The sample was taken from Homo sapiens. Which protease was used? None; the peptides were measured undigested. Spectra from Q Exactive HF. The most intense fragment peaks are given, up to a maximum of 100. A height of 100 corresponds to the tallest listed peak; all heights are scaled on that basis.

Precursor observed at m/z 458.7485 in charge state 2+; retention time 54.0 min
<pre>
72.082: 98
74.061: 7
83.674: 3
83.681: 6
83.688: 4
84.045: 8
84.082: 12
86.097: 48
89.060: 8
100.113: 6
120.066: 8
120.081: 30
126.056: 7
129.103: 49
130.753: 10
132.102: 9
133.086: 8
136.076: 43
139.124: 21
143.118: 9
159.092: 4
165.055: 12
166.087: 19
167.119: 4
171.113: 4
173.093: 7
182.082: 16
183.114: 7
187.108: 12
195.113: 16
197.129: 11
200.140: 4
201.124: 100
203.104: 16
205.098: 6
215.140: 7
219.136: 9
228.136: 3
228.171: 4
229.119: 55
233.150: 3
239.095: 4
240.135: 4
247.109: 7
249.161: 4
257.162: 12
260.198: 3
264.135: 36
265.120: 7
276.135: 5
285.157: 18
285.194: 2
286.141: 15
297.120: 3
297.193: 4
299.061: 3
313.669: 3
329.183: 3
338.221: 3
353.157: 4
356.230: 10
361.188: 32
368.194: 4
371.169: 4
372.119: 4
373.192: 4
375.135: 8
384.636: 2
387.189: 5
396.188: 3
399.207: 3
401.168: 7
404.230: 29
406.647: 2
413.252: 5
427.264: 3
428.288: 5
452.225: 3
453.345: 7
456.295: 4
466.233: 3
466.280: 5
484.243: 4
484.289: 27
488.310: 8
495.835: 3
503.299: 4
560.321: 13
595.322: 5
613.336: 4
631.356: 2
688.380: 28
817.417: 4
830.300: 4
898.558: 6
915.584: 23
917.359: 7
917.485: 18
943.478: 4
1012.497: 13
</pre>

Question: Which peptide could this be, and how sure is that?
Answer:
1) VEGAGVKAW	0.99

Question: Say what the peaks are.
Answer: Imm-V = 72.082, Imm-E-H2O = 84.045, Imm-K-NH3 = 84.082, Imm-W = 159.092, a2 = 201.124, y1 = 205.098, internal-AGV = 228.136, b2 = 229.119, y2 = 276.135, internal-GAGV = 285.157, internal-GVK = 285.194, b3 = 286.141, internal-AGVK = 356.230, b5-H2O = 396.188, y3 = 404.230, y4 = 503.299, y5 = 560.321, y6 = 631.356, y7 = 688.380, y8 = 817.417

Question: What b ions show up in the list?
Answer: b2 and b3.